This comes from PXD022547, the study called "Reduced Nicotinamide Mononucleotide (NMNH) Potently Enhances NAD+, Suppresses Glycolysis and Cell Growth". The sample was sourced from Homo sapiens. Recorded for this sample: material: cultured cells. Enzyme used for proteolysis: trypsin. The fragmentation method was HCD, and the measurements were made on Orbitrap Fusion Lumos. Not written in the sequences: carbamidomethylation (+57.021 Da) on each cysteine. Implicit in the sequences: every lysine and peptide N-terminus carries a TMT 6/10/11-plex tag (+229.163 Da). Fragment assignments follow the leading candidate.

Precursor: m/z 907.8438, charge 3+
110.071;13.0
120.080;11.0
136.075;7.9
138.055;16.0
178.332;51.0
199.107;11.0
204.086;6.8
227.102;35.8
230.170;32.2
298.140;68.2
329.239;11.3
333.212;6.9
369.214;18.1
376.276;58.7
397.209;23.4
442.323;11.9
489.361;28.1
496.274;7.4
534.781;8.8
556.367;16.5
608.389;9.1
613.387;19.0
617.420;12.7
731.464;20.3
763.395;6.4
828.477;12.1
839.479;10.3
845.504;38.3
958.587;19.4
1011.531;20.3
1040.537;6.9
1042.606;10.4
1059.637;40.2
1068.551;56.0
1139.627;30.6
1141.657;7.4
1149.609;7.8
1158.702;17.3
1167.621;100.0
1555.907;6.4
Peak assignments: b10 1167.621; internal PEA 298.140; y1 376.276; b9 1068.551; y7 1059.637; y5 845.504; internal PE 227.102; intact tag 230.170; a10 1139.627; y2 489.361; internal VPEA 397.209; b8 1011.531; y4 731.464; y6 958.587; b4 613.387; y8 1158.702; b3 556.367; y3 617.420; y5-NH3 828.477; b2 442.323; b1 329.239; internal PE-CO 199.107; y7-NH3 1042.606; b6 839.479; b10-H2O 1149.609; internal PEAVV 496.274
Putative IDs:
#1 VLNGPEGDGVPEAVVTLNNQIK 0.99
Molecular formula: C114[13C]8H203N29[15N]2O38
Cleavages seen: 16 of 21
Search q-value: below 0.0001
Observed mass: 2720.510 Da
Order taken from the database: P5-E6, G7-D8, P11-V14